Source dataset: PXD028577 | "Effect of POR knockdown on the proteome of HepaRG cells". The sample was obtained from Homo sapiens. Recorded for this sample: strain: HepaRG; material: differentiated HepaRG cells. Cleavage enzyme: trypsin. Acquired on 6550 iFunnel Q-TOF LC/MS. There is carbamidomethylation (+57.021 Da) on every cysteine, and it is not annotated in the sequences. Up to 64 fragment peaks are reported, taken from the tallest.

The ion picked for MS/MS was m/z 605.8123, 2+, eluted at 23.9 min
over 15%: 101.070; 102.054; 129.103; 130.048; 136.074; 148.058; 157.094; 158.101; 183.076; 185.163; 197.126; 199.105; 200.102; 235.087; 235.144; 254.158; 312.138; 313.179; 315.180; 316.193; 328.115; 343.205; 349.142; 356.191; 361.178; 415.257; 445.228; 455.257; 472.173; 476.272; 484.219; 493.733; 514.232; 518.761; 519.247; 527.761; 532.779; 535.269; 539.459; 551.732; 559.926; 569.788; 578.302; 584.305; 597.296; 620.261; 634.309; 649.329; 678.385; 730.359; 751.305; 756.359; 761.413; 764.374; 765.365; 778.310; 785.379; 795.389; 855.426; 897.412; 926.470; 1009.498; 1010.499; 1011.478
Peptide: (+43.01)-LQAVTDDHIR [0.90]
Modifications: carbamylation on the N-terminus | Molecular formula: C50H83N17O18 | Calculated monoisotopic mass: 1209.6102 Da | Organism: Homo sapiens | Order not fixed by the main ion series: T5-I9
Annotated peaks:
101.070 → imm. Q
129.103 → a(1)
157.094 → b(1)
356.191 → b(3)
455.257 → b(4)
518.761 → b(9)++
519.247 → y(9)-NH3++
527.761 → y(9)++
597.296 → p-NH3++
756.359 → y(6)
855.426 → y(7)
926.470 → y(8)